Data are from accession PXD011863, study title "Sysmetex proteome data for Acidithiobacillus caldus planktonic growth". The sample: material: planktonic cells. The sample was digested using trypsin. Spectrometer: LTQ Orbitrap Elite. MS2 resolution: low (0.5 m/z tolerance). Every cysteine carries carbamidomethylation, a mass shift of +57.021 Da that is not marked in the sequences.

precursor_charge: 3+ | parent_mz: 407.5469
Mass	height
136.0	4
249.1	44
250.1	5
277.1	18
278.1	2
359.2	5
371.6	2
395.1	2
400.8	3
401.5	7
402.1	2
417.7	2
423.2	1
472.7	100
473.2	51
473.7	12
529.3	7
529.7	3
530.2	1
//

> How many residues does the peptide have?
It has 10 residues.

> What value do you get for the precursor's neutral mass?
1219.619 Da, i.e. (m/z − 1.00728) × 3.

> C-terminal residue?
K (lysine).

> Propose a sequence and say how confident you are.
YISDRNLPDK
Conf.: high, 99%
Runners-up: none found

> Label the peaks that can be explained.
472.7 is y8^2, 249.1 is a2, 277.1 is b2, 359.2 is y3

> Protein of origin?
Chaperone protein ClpB (clpB, A0A1E7YLA4), residues 380 to 389.